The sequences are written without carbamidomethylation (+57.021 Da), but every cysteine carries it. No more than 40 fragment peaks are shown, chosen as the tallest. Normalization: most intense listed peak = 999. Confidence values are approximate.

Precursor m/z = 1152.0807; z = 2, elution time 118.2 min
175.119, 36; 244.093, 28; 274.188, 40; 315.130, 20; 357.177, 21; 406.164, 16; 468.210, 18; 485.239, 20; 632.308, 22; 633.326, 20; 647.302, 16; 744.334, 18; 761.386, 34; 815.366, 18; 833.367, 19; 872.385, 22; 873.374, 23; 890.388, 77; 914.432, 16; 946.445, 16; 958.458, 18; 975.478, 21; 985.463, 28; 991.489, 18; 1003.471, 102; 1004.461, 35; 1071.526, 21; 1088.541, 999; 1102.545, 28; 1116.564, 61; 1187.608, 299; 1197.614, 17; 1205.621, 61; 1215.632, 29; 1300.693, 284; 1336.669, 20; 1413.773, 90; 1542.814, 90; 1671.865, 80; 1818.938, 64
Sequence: GLADQFEEILVPTEQVMEVR
P(correct): 99%
Theoretical neutral mass: 2302.1515 Da
Backbone bonds with an ion: 12 of 19
Measured neutral mass: 2302.147 Da
Fragment matches: 175.119 (y1 +R); 274.188 (y2 +V); 761.386 (y6); 991.489 (y8 +TE); 1088.541 (y9 +P); 1187.608 (y10 +V); 1300.693 (y11 +L); 1413.773 (y12 +I); 1542.814 (y13 +E); 1671.865 (y14 +E); 1818.938 (y15 +F); 357.177 (b4); 485.239 (b5 +Q); 632.308 (b6 +F); 890.388 (b8 +EE); 1003.471 (b9 +I); 1116.564 (b10 +L); 1215.632 (b11 +V); 1071.526 (y9-NH3); 468.210 (b5-NH3); 872.385 (b8-H2O); 873.374 (b8-NH3); 985.463 (b9-H2O); 1197.614 (b11-H2O); 975.478 (a9); 244.093 (int. DQ); 315.130 (int. ADQ); 406.164 (int. FEE)

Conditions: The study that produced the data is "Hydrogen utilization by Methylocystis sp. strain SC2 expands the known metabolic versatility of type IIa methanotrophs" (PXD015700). Sample: Methylocystis hydrogenophila. The study tests whether the type IIa methanotroph Methylocystis sp. strain SC2 can use hydrogen together with methane to raise biomass and protein yield. Cultures were grown at different CH4/O2 ratios with or without added H2, and their proteomes were compared by label-free proteomics. Conditions of this sample: strain: SC2; material: cells. Enzymatic digestion was performed using trypsin. Acquired on Q Exactive.